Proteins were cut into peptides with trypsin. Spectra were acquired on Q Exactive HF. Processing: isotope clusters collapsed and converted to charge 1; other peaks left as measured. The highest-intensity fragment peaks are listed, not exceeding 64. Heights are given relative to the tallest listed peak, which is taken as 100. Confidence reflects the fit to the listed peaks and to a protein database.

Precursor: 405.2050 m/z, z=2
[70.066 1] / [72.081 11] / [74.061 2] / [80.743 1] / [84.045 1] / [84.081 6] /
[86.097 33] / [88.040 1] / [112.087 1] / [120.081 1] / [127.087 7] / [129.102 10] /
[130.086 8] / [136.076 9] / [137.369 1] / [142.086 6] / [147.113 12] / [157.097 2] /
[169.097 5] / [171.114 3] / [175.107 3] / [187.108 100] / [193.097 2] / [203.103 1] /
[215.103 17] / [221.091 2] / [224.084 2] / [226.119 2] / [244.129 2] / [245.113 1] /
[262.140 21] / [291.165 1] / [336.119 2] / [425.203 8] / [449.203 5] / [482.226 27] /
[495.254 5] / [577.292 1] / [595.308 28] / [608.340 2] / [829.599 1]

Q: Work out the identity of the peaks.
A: 147.113: y1 +K; 262.140: y2 +D; 425.203: y3 +Y; 482.226: y4 +G; 595.308: y5 +I; 215.103: b2 +DV; 129.102: y1-H2O; 130.086: y1-NH3; 244.129: y2-H2O; 245.113: y2-NH3; 577.292: y5-H2O; 88.040: a1; 187.108: a2; 171.114: internal-IG; 193.097: internal-GY-CO; 221.091: internal-GY; 336.119: internal-GYD; 449.203: internal-IGYD; 72.081: Imm-V; 84.081: Imm-K-NH3; 86.097: Imm-L/I; 136.076: Imm-Y

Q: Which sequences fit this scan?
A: DVIGYDK (prob. 99%)